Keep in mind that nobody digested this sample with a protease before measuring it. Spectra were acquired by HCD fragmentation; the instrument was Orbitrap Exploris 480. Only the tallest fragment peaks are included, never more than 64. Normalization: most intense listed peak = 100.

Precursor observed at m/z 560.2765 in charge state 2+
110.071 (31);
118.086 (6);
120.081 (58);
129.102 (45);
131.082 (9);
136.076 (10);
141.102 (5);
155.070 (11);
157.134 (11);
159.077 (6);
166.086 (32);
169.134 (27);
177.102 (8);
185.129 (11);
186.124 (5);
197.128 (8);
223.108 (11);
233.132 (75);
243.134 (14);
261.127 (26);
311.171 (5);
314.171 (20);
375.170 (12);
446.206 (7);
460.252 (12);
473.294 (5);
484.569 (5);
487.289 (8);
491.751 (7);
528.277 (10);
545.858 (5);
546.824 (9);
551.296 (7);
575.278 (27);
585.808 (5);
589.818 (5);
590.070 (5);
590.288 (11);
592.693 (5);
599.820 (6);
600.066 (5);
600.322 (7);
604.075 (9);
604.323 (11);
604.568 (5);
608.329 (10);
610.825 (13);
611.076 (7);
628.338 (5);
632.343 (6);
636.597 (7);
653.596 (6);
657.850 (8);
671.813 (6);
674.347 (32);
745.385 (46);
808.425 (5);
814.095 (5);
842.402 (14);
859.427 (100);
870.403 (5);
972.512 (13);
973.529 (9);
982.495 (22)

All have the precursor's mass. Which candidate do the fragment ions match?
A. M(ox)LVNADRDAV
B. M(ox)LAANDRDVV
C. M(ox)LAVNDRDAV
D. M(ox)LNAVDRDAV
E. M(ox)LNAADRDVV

Answer: D

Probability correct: 99%
Identified fragments: y1 118.086; b2-64 197.128; a2 233.132; b2 261.127; b3-64 311.171; b3 375.170; b4 446.206; y4 460.252; parent-64(2+) 528.277; y5 575.278; y6 674.347; y7 745.385; y8-17 842.402; y8 859.427; y9 972.512